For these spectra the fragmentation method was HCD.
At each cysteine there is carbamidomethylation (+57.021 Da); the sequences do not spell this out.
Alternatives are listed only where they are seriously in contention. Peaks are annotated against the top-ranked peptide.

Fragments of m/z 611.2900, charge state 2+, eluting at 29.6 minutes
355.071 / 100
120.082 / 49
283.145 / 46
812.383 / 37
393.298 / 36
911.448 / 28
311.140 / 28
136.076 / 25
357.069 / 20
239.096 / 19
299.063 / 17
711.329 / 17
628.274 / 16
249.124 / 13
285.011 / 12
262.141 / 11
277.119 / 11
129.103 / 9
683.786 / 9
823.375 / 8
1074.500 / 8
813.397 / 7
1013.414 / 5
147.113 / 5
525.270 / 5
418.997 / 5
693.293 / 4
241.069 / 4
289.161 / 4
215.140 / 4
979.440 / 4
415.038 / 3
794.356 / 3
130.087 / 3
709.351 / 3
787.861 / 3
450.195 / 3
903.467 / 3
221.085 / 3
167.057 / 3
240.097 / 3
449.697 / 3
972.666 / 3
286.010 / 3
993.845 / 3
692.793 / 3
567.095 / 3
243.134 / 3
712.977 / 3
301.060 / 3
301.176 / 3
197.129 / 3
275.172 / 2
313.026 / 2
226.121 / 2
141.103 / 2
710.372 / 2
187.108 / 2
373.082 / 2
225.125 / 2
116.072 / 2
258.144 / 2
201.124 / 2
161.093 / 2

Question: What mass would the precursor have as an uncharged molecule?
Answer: In daltons, 1220.565, from (m/z − 1.00728) × 2.

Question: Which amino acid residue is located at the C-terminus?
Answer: K = lysine.

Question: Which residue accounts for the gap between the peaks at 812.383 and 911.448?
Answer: The distance between the peaks is 99.065, which fits the residue mass of valine (V), 99.068.

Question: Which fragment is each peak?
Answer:
- 120.082: imm(F)
- 129.103: y1-H2O
- 130.087: y1-NH3
- 136.076: imm(Y)
- 147.113: y1
- 187.108: y2-NH3
- 258.144: y3-NH3
- 275.172: y3
- 283.145: a2
- 311.140: b2
- 525.270: y5
- 711.329: y7
- 794.356: y8-H2O
- 812.383: y8
- 911.448: y9
- 1074.500: y10

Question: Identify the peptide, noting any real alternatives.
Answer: FYVTGESYAGK 90%

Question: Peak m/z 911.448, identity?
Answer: The signal at m/z 911.448 corresponds to y9, namely the last 9 residues (VTGESYAGK), charge 1+.

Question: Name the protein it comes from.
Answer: Probable serine carboxypeptidase CPVL (CPVL, Q9H3G5), residues 198 to 208.

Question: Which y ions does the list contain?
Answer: y1, y3, y5, y7, y8, y9 and y10.